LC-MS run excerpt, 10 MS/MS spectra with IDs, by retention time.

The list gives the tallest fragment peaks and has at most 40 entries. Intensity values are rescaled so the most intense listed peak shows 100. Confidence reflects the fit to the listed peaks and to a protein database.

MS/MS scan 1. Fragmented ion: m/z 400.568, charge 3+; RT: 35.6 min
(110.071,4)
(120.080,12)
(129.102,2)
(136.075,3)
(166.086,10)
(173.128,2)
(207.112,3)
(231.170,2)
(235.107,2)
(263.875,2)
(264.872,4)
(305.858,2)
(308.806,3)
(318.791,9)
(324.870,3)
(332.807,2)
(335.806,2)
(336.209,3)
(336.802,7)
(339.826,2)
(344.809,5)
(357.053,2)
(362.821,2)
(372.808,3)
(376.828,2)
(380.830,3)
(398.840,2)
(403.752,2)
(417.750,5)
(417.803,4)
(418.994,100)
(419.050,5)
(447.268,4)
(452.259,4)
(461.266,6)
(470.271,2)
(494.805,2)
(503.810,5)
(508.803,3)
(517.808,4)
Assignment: ARLEKVHSLF
P(correct): 90%
Peak annotations: 166.09 y(1) +F; 470.27 b(4); 417.75 b(7)++ +KVH; 461.27 b(8)++ +S; 517.81 b(9)++ +L; 452.26 b(4)-H2O; 508.80 b(9)-H2O++; 110.07 immonium H; 120.08 immonium F

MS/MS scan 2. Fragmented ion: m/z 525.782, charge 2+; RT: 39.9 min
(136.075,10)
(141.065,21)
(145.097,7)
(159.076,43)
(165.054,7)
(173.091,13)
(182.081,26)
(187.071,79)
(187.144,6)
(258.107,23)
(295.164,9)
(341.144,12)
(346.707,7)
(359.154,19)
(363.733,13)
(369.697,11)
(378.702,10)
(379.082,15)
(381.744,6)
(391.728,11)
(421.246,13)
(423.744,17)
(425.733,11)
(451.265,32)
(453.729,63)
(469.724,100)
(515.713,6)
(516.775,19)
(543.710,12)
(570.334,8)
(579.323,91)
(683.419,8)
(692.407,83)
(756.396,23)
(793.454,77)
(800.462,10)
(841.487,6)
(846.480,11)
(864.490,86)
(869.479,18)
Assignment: GEATLQRIY
P(correct): 99%
Peak annotations: 182.08 y(1) +Y; 295.16 y(2) +I; 451.27 y(3) +R; 579.32 y(4) +Q; 692.41 y(5) +L; 346.71 y(5)++; 793.45 y(6) +T; 864.49 y(7) +A; 187.07 b(2) +GE; 258.11 b(3) +A; 359.15 b(4) +T; 756.40 b(7) +LQR; 378.70 b(7)++; 869.48 b(8) +I; 846.48 y(7)-H2O; 423.74 y(7)-H2O++; 341.14 b(4)-H2O; 369.70 b(7)-H2O++; 159.08 a(2); 841.49 a(8); 516.78 precursor-H2O++; 145.10 AT-CO internal; 173.09 AT internal; 136.08 immonium Y

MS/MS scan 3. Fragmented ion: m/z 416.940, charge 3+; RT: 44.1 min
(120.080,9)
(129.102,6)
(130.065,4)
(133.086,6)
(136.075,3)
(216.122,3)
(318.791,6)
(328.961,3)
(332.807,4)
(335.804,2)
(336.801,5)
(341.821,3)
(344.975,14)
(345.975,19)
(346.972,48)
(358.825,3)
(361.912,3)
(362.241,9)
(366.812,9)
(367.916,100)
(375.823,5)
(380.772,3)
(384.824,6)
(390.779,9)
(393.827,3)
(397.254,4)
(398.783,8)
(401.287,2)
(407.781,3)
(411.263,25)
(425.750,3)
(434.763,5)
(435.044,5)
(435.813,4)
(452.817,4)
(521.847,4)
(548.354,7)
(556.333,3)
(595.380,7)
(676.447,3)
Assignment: RRFLKLLRF
P(correct): 90%
Peak annotations: 548.35 y(4); 676.45 y(5) +K; 407.78 b(6)++; 556.33 b(4)-NH3; 411.26 precursor-NH3+++; 120.08 immonium F

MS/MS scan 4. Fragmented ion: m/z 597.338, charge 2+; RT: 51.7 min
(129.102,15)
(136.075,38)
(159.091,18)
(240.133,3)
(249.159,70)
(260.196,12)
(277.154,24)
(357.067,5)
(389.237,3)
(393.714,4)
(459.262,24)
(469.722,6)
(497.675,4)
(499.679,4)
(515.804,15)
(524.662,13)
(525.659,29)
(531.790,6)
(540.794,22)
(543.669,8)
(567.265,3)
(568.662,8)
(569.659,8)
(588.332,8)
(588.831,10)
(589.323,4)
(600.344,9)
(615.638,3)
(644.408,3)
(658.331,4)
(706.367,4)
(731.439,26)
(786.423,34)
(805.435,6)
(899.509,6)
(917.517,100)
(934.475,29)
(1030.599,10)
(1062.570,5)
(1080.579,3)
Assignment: YLWSRVEKL
P(correct): 99%
Peak annotations: 260.20 y(2) +KL; 389.24 y(3) +E; 644.41 y(5) +RV; 731.44 y(6) +S; 917.52 y(7) +W; 459.26 y(7)++; 1030.60 y(8) +L; 515.80 y(8)++; 277.15 b(2) +YL; 706.37 b(5) +WSR; 805.44 b(6) +V; 934.48 b(7) +E; 1062.57 b(8) +K; 531.79 b(8)++; 899.51 y(7)-H2O; 249.16 a(2); 588.33 precursor-H2O++; 136.08 immonium Y; 159.09 immonium W; 588.83 precursor-H2O++ isotope

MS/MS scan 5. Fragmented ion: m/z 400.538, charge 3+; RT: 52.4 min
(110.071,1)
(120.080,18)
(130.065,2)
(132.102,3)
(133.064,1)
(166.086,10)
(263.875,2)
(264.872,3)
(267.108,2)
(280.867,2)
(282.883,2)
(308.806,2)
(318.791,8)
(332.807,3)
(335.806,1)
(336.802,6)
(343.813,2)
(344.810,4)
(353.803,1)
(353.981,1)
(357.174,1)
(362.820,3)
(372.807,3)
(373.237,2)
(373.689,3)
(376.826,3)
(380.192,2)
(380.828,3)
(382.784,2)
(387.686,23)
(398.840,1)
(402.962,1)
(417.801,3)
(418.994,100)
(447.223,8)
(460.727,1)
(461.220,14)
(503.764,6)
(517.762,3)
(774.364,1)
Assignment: RRSNMEFLF
P(correct): 90%
Peak annotations: 166.09 y(1) +F; 774.36 b(6); 387.69 b(6)++; 461.22 b(7)++ +F; 517.76 b(8)++ +L; 120.08 immonium F

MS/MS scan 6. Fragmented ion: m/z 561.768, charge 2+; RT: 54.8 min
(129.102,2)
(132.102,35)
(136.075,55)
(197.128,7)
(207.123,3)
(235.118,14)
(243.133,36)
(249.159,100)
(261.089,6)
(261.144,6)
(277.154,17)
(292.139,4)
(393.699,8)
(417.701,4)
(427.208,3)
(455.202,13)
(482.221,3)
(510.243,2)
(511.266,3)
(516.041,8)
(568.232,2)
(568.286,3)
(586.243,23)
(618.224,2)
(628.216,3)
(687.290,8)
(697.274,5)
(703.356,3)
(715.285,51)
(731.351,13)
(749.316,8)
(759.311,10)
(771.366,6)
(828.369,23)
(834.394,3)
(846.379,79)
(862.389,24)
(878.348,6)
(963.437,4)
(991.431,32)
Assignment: YIPHGYMEL
P(correct): 99%
Peak annotations: 132.10 y(1) +L; 261.14 y(2) +E; 846.38 y(7); 277.15 b(2) +YI; 511.27 b(4) +PH; 568.29 b(5) +G; 731.35 b(6) +Y; 862.39 b(7) +M; 991.43 b(8) +E; 243.13 y(2)-H2O; 828.37 y(7)-H2O; 249.16 a(2); 703.36 a(6); 834.39 a(7); 963.44 a(8); 207.12 PH-CO internal; 235.12 PH internal; 261.09 ME internal; 292.14 PHG internal; 455.20 PHGY internal; 586.24 PHGYM internal; 715.29 PHGYME internal; 136.08 immonium Y

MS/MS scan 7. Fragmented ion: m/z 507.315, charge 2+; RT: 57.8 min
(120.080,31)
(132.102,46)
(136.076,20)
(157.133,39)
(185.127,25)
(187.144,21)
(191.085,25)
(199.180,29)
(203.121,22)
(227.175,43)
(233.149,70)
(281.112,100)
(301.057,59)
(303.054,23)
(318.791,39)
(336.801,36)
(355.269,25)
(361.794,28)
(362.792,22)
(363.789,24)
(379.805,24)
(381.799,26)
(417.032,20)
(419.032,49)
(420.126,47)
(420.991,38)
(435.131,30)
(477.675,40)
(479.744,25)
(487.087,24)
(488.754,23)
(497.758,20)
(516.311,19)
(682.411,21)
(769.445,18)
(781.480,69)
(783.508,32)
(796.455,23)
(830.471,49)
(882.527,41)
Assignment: KLLPETVTI
P(correct): 85%
Peak annotations: 132.10 y(1) +I; 233.15 y(2) +T; 355.27 b(3) +KLL; 682.41 b(6) +PET; 781.48 b(7) +V; 882.53 b(8) +T

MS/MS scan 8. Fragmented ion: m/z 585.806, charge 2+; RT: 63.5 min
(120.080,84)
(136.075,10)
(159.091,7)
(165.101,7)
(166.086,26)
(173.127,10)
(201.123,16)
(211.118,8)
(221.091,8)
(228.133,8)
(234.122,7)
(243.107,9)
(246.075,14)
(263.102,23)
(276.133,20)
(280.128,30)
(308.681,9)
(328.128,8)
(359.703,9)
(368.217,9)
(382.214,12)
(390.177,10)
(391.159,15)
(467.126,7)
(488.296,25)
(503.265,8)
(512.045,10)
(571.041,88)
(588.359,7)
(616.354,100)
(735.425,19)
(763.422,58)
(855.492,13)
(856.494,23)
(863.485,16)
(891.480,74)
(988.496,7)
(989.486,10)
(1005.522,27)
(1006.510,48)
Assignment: ARIFQFQNF
P(correct): 99%
Peak annotations: 166.09 y(1) +F; 280.13 y(2) +N; 488.30 b(4); 616.35 b(5) +Q; 308.68 b(5)++; 763.42 b(6) +F; 382.21 b(6)++; 891.48 b(7) +Q; 1005.52 b(8) +N; 503.27 b(8)++; 263.10 y(2)-NH3; 390.18 y(3)-H2O; 391.16 y(3)-NH3; 211.12 b(2)-NH3; 988.50 b(8)-NH3; 588.36 a(5); 735.43 a(6); 863.49 a(7); 243.11 QN internal; 276.13 FQ internal; 120.08 immonium F

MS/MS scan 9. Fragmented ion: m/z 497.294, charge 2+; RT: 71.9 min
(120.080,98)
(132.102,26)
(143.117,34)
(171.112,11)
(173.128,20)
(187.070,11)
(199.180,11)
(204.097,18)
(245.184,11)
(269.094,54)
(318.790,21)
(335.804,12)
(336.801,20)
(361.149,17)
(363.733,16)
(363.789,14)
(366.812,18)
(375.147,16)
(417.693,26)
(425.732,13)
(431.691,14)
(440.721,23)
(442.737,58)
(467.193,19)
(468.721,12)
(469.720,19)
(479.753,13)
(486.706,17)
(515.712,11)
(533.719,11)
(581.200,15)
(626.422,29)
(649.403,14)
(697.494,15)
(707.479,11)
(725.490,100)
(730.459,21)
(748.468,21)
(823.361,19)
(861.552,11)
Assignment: KLLTGLVFC
P(correct): 90%
Peak annotations: 269.09 y(2) +FC; 626.42 b(6); 725.49 b(7) +V; 707.48 b(7)-H2O; 697.49 a(7); 120.08 immonium F

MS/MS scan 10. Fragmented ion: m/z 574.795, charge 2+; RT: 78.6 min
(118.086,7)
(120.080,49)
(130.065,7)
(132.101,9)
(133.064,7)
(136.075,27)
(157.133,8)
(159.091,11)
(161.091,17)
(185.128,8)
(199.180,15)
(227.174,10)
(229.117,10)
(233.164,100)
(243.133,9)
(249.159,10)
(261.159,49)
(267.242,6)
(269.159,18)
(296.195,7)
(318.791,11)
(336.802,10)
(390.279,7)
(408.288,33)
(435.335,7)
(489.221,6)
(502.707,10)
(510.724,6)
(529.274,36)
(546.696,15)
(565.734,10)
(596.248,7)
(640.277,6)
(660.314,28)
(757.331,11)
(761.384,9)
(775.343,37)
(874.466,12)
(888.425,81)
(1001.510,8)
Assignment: FLLDMPYHI
P(correct): 99%
Peak annotations: 132.10 y(1) +I; 269.16 y(2) +H; 529.27 y(4) +PY; 660.31 y(5) +M; 775.34 y(6) +D; 888.43 y(7) +L; 1001.51 y(8) +L; 261.16 b(2) +FL; 757.33 y(6)-H2O; 233.16 a(2); 199.18 LL-CO internal; 227.17 LL internal; 229.12 LD internal; 120.08 immonium F; 136.08 immonium Y

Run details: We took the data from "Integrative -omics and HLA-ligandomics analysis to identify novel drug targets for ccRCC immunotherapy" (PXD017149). The analysed material came from Homo sapiens. The sample: material: tumor tissue; clinical group: clear cell renal cell carcinoma; extract: HLA class I peptides (W6/32 immunoprecipitation). Keep in mind that nobody digested this sample with a protease before measuring it. Fragment spectra were generated by HCD and measured on LTQ Orbitrap.